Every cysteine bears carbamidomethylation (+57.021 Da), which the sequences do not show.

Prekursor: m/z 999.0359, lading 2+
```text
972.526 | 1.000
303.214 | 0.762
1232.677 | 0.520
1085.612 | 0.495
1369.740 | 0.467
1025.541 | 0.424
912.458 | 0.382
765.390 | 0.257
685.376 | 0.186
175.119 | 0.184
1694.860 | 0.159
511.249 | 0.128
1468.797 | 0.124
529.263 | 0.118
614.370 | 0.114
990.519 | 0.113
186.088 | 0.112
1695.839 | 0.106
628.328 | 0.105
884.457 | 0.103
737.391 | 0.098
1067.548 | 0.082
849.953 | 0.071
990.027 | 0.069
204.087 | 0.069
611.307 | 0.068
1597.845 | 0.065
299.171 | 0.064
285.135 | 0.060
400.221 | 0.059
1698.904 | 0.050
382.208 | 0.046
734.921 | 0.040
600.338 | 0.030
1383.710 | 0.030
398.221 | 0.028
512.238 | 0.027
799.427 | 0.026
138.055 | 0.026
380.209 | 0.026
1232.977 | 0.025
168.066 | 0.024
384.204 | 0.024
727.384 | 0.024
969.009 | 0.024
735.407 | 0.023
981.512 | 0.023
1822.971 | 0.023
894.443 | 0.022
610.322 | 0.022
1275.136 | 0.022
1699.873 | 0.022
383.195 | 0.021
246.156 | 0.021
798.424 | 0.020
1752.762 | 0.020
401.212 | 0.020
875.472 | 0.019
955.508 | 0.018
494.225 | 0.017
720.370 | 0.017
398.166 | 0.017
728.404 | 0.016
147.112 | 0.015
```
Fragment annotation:
972.526  y(8)
303.214  y(2)
1232.677  y(10)
1085.612  y(9)
1369.740  y(11)
1025.541  b(9)
912.458  b(8)
765.390  b(7)
685.376  y(11)^2+
175.119  y(1)
1694.860  b(15)
511.249  b(5)-H2O
1468.797  y(12)
529.263  b(5)
614.370  y(5)
990.519  precursor-NH3^2+
186.088  b(2)
628.328  b(6)
737.391  a(7)
849.953  y(14)^2+
990.027  precursor-H2O^2+
611.307  b(6)-NH3
1597.845  y(13)
299.171  b(3)
285.135  int HF
400.221  b(4)
1698.904  y(14)
382.208  b(4)-H2O
600.338  a(6)
1383.710  b(12)
398.221  int HFL
512.238  b(5)-NH3
799.427  y(13)^2+
384.204  int VHF
1822.971  b(16)
894.443  b(8)-H2O
610.322  b(6)-H2O
383.195  b(4)-NH3
401.212  y(3)-NH3
875.472  y(7)
955.508  y(8)-NH3
728.404  y(6)
Possible identities:
- ANITEVHFLPFNPVDKR | almost certain, 99%
PTMs: none | Formula: C92H141N25O25 | Calculated mass: 1996.0530 Da | Mass error: +2.1 ppm | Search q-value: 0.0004

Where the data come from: For digestion, trypsin was used. The data come from Q Exactive HF.